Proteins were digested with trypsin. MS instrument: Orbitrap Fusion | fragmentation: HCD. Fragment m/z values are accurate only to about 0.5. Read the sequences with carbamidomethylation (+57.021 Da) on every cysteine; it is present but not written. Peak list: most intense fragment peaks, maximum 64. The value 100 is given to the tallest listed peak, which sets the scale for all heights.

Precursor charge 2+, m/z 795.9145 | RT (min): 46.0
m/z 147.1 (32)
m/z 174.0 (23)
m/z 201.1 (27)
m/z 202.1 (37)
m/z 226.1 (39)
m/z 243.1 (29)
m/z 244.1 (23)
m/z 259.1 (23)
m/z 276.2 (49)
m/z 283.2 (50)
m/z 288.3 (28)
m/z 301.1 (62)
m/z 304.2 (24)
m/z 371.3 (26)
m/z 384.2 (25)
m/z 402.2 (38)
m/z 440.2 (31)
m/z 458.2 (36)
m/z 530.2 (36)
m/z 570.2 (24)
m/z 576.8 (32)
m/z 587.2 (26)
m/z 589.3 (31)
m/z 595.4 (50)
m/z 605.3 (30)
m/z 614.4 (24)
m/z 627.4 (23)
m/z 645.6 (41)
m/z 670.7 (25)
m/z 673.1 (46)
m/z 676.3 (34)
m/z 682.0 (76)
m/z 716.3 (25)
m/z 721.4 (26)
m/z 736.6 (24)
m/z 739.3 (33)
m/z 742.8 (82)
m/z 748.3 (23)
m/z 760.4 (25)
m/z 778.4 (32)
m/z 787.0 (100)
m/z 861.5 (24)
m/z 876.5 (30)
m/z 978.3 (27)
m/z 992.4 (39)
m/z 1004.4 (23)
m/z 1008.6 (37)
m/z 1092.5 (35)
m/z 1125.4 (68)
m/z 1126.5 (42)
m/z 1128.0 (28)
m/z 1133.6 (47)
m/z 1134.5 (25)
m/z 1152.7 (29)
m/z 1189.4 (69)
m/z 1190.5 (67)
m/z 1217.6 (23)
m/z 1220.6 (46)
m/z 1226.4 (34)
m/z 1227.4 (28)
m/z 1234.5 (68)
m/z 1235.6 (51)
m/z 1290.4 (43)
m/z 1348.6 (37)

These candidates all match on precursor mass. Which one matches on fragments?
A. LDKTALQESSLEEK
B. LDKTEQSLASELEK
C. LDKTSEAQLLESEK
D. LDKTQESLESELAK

LDKTEQSLASELEK, candidate B.

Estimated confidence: 0.99
Fragment ions: {"y1+": 147.1, "a2+": 201.1, "y2-NH3+": 259.1, "y2+": 276.2, "y3-H2O+": 371.3, "b4-H2O+": 440.2, "b4+": 458.2, "b5-NH3+": 570.2, "b5+": 587.2, "y5+": 605.3, "y6+": 676.3, "y12++": 682.0, "y13++": 739.3, "parent-H2O++": 787.0, "y8+": 876.5, "y9+": 1004.4, "y10+": 1133.6, "y10+ M+1": 1134.5, "y11-NH3+": 1217.6, "y11+": 1234.5, "y11+ M+1": 1235.6}